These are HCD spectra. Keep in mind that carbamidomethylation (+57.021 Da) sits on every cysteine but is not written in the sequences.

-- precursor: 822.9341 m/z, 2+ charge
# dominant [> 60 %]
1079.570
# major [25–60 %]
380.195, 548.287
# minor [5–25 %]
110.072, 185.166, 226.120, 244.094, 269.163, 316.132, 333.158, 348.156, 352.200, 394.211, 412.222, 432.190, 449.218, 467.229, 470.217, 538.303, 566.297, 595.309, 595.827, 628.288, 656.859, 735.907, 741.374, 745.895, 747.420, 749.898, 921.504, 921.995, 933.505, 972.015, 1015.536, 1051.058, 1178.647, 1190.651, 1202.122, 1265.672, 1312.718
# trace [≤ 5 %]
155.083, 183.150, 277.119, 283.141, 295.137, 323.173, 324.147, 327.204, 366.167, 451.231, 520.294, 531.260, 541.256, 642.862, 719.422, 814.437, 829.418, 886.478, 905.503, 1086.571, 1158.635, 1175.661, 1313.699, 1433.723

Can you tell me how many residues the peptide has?
The peptide is 15 residues long.

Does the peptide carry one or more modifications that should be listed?
Modifications to report: none.

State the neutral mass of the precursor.
By the relation M = (m/z − 1.00728) × 2, M is 1643.854 Da.

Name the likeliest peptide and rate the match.
1) PGPQSVPLQLSAHWQ: confident

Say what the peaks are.
110.072 [imm H]; 155.083 [b2]; 226.120 [int(PQ)]; 283.141 [int(GPQ)]; 316.132 [y2-NH3]; 324.147 [int(HW)]; 333.158 [y2]; 352.200 [a4]; 380.195 [b4]; 412.222 [int(PQSV)]; 449.218 [b5-H2O]; 467.229 [b5]; 470.217 [y3]; 538.303 [a6]; 541.256 [y4]; 548.287 [b6-H2O]; 566.297 [b6]; 628.288 [y5]; 656.859 [b13^2+]; 741.374 [y6]; 745.895 [y13^2+]; 749.898 [b14^2+]; 886.478 [b9-H2O]; 1079.570 [y9]; 1178.647 [y10]; 1265.672 [y11]; 1312.718 [b13]

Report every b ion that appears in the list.
b2, b4, b5, b6, b13 and b14.

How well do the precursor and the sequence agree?
The calculated m/z comes out at 822.9283, for an error of +7.1 ppm.